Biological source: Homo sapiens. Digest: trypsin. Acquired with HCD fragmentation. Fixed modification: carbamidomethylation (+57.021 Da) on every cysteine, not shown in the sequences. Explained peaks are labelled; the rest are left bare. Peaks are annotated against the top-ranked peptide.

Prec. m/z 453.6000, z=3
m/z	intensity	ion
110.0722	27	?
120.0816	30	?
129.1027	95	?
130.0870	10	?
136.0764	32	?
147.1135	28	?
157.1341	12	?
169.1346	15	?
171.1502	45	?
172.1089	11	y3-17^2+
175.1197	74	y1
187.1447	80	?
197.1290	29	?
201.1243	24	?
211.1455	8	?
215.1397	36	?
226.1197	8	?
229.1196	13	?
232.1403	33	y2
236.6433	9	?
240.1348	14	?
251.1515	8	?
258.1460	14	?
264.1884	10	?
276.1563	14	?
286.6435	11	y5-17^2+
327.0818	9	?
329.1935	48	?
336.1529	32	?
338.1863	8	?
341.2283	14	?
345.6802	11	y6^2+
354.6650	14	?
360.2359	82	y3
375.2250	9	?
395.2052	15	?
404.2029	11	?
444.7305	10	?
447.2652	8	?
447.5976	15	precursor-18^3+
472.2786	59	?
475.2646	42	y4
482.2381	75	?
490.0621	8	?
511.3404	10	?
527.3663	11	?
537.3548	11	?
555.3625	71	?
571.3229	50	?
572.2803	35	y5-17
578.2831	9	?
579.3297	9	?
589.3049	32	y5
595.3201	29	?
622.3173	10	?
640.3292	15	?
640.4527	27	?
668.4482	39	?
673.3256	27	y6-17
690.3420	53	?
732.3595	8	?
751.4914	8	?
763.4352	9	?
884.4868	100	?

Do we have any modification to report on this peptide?
No, there is none to report.

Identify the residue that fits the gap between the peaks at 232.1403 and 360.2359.
gap=128.0956; residue=lysine (K); residue mass=128.0950

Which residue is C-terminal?
It is arginine (R).

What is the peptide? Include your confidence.
VNKITITNDKGR
Certainty: confident, 99%
Could also be: none

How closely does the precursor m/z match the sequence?
Using the theoretical m/z of 453.5965, one obtains an error of +7.6 ppm.

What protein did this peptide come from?
Heat shock 70 kDa protein 1-like (HSPA1L, P34931), residues 500 to 511.

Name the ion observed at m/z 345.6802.
The signal at m/z 345.6802 is annotated y6^2+: the last 6 residues (TNDKGR), charge 2+.